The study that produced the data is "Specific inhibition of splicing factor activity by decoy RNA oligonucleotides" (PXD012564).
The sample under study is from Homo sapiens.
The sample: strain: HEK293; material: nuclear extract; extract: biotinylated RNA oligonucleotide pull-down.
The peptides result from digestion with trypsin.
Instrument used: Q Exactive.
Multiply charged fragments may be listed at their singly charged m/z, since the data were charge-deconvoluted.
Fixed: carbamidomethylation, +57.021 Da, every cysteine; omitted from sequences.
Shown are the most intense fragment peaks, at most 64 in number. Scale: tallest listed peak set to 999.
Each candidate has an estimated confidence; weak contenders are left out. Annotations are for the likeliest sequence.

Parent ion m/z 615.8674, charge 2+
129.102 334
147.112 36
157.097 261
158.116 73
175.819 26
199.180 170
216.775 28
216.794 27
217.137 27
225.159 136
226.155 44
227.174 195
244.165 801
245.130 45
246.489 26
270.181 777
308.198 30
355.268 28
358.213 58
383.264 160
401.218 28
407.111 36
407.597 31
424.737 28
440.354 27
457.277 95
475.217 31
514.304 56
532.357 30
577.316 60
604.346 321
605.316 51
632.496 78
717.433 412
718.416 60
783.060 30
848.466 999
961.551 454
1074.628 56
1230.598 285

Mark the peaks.
129.102,a2
147.112,y1
157.097,b2
199.180,LL-CO internal
217.137,LM-CO internal
226.155,y2-H2O
227.174,LL internal
244.165,y2
245.130,LM internal
270.181,b3
355.268,a4
358.213,LLM internal
383.264,b4
424.737,y8²⁺
457.277,y5
514.304,b5
604.346,y6
717.433,y7
848.466,y8
961.551,y9
1074.628,y10

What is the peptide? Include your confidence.
GVLLMLFGGVPK, probability 0.99

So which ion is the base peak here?
mz=848.466; ion=y8; description=the last 8 residues (MLFGGVPK), charge 1+

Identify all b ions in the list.
b2, b3, b4 and b5.